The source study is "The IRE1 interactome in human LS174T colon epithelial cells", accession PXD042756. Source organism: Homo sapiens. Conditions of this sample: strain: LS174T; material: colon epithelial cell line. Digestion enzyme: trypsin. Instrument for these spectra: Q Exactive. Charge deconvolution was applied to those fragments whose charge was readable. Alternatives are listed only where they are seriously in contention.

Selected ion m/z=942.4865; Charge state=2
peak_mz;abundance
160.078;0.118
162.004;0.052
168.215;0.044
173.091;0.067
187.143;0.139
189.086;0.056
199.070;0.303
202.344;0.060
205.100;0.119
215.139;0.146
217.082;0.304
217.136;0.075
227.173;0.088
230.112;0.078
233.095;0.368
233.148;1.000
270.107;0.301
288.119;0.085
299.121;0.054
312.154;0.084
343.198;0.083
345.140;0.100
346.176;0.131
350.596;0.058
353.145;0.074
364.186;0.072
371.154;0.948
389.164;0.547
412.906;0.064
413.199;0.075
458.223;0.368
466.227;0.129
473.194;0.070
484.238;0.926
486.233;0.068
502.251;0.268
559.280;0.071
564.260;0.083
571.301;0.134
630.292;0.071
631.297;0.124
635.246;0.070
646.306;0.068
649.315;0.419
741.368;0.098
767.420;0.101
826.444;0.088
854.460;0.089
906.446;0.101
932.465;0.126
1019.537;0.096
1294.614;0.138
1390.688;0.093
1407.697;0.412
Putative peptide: DTATLFSTLDTQLLMTL - firm
Modified residues: none | Formula: C83H138N18O29S | Theoretical neutral mass: 1882.9598 Da | Mass error: -0.7 ppm | Bonds covered: 9 of 16 | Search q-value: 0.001 | Precursor neutral mass: 1882.958 Da | Termini: one end was not made by the enzyme | Order taken from the database: D1-T2, S7-Q12, T16-L17
Interpreted peaks:
173.091 → int(TA)
189.086 → a2
199.070 → b2-H2O
205.100 → int(MT-CO)
215.139 → y2-H2O
217.082 → b2
227.173 → int(LL)
230.112 → int(TQ)
233.095 → int(MT)
233.148 → y2
270.107 → b3-H2O
288.119 → b3
343.198 → int(TQL)
345.140 → int(DTQ)
346.176 → y3-H2O
364.186 → y3
371.154 → b4-H2O
389.164 → b4
458.223 → int(LDTQ)
484.238 → b5-H2O
502.251 → b5
649.315 → b6
932.465 → b9-H2O
1294.614 → b12
1390.688 → b13-NH3
1407.697 → b13